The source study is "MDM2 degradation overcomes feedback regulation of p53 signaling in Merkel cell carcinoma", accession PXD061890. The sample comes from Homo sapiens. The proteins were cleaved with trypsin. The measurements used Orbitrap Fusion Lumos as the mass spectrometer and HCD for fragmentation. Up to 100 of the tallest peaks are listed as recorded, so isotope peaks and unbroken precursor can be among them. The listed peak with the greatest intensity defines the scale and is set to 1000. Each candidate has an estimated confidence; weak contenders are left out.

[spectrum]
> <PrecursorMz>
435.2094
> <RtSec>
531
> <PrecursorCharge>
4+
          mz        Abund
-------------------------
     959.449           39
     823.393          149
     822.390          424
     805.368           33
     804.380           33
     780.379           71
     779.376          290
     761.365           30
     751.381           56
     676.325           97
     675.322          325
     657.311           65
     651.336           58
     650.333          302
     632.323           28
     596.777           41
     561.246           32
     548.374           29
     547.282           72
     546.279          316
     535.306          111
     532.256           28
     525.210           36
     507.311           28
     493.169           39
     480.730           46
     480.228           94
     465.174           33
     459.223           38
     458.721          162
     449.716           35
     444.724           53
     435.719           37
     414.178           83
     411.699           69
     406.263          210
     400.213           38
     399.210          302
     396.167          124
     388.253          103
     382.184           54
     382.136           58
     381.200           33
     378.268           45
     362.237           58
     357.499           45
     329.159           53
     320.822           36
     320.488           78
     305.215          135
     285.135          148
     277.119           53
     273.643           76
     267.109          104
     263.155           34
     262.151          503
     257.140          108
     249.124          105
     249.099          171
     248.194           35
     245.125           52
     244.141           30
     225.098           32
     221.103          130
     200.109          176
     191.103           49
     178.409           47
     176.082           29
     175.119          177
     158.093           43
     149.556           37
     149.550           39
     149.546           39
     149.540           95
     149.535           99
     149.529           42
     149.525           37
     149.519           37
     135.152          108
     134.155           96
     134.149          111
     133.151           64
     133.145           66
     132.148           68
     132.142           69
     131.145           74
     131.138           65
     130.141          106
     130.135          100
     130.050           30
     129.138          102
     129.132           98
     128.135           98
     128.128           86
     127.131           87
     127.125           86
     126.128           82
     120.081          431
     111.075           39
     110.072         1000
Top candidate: (tmtpro)-TEDEHFEFHSR (firm)
Modified residues: a TMTpro tag on the N-terminus | Theoretical neutral mass: 1736.8079 Da | Share of listed intensity explained: 89% | Bonds covered: 10 of 10 | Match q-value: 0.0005 | Stretches of unproven order: none
Peak assignments:
110.072,imm H
111.075,imm H M+1
120.081,imm F
126.128,tag reporter
127.125,tag reporter
127.131,tag reporter
128.128,tag reporter
128.135,tag reporter
129.132,tag reporter
129.138,tag reporter
130.135,tag reporter
130.141,tag reporter
131.138,tag reporter
131.145,tag reporter
132.142,tag reporter
132.148,tag reporter
133.145,tag reporter
133.151,tag reporter
134.149,tag reporter
134.155,tag reporter
135.152,tag reporter
158.093,y_1-NH3
175.119,y_1
191.103,y_3-H2O^2+
200.109,y_3^2+
225.098,int. HS
244.141,y_2-H2O
245.125,y_2-NH3
249.099,int. EH-H2O
249.124,int. FE-CO
257.140,int. HF-CO
262.151,y_2
263.155,y_2 M+1
267.109,int. EH
273.643,y_4^2+
277.119,int. FE
285.135,int. HF
305.215,whole tag
320.488,y_7^3+
320.822,y_7^3+ M+1
329.159,y_5-H2O^2+
378.268,a_1
381.200,y_3-H2O
382.136,int. DEH
382.184,y_3-NH3
396.167,int. EHF-H2O
399.210,y_3
400.213,y_3 M+1
406.263,b_1
411.699,y_6^2+
414.178,int. EHF
449.716,b_5-H2O^2+
458.721,b_5^2+
459.223,b_5^2+ M+1
480.228,y_7^2+
480.730,y_7^2+ M+1
507.311,a_2
532.256,b_6^2+
535.306,b_2
546.279,y_4
547.282,y_4 M+1
561.246,int. HFEF
596.777,b_7^2+
632.323,b_3-H2O
650.333,b_3
651.336,b_3 M+1
657.311,y_5-H2O
675.322,y_5
676.325,y_5 M+1
751.381,a_4
761.365,b_4-H2O
779.376,b_4
780.379,b_4 M+1
804.380,y_6-H2O
805.368,y_6-NH3
822.390,y_6
823.393,y_6 M+1
959.449,y_7